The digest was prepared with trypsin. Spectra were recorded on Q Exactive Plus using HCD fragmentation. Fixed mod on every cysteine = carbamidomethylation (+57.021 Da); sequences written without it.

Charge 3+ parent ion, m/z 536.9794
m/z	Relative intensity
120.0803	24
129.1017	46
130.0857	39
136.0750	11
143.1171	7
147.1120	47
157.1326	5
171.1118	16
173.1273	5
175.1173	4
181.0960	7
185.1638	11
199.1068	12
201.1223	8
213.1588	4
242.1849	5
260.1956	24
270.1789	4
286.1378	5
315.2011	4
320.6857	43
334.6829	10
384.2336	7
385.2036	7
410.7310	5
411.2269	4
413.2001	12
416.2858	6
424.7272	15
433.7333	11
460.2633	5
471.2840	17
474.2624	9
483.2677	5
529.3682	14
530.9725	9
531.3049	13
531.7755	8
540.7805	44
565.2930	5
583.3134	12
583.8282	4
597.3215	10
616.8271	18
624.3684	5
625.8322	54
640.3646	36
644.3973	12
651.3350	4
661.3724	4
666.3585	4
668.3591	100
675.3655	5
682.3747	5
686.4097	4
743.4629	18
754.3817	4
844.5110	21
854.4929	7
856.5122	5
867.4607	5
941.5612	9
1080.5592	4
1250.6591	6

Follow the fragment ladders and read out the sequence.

Precursor m/z 536.9794, charge 3+, neutral mass 1607.916 Da.

y series, read from the C-terminus, starting from water plus a proton (19.018):
y1 147.1120: +128.0942 = K
y2 260.1956: +113.0836 = L/I
y 416.2858: +156.0902 = perhaps R, or G + V (order unknown)
y 529.3682: +113.0824 = L/I
y 644.3973: +115.0291 = D
y 743.4629: +99.0656 = V
y 844.5110: +101.0481 = T
y 941.5612: +97.0502 = P
Subtracting the last y ion from MH+: 667.36 = a stretch that the mass alone does not identify

b fragments, read from the N-terminus, starting with one proton (1.007):
b 384.2336: +383.2263 = a stretch that the mass alone does not identify
b 531.3049: +147.0713 = F
b 668.3591: +137.0542 = H
b 1080.5592: +412.2001 = a stretch that the mass alone does not identify
b 1250.6591: +170.0999 = perhaps A + V, or G + L/I (order unknown)
Difference between MH+ less water and the last b ion: 340.25 = a stretch that the mass alone does not identify

Between the cleavages of b 1250.6591 and y 416.2858, by the precursor mass: 57.01 = G
Between the cleavages of b 1250.6591 and y 260.1956, by the precursor mass: 99.08 = V

So far the sequence reads {383.2263}FHPTVDLGVLK, with masses in place of the unread parts. Read L as L or I.

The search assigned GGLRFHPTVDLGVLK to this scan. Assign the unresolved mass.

383.2263 Da is GGLR, whose residues add up to 383.228.
Whole peptide: calculated 1607.915 Da, measured 1607.916.

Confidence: 99%
Fragment annotation:
| m/z | ion |
|---|---|
| 147.11 | y1 |
| 260.20 | y2 |
| 416.29 | y4 |
| 529.37 | y5 |
| 644.40 | y6 |
| 743.46 | y7 |
| 844.51 | y8 |
| 941.56 | y9 |
| 471.28 | y9(2+) |
| 384.23 | b4 |
| 531.30 | b5 |
| 668.36 | b6 |
| 334.68 | b6(2+) |
| 433.73 | b8(2+) |
| 483.27 | b9(2+) |
| 1080.56 | b10 |
| 540.78 | b10(2+) |
| 597.32 | b11(2+) |
| 1250.66 | b12 |
| 625.83 | b12(2+) |
| 675.37 | b13(2+) |
| 129.10 | y1-H2O |
| 130.09 | y1-NH3 |
| 242.18 | y2-H2O |
| 651.34 | b6-NH3 |
| 424.73 | b8-H2O(2+) |
| 474.26 | b9-H2O(2+) |
| 531.78 | b10-H2O(2+) |
| 616.83 | b12-H2O(2+) |
| 666.36 | b13-H2O(2+) |
| 640.36 | a6 |
| 530.97 | parent-H2O(3+) |
| 143.12 | internal GL-CO |
| 171.11 | internal GL |
| 173.13 | internal TV-CO |
| 181.10 | internal PT-H2O |
| 185.16 | internal VL-CO |
| 199.11 | internal PT |
| 201.12 | internal TV |
| 213.16 | internal VL |
| 270.18 | internal LGV |
| 286.14 | internal DLG |
| 385.20 | internal VDLG |
| 413.20 | internal PTVD |
| 120.08 | Imm-F |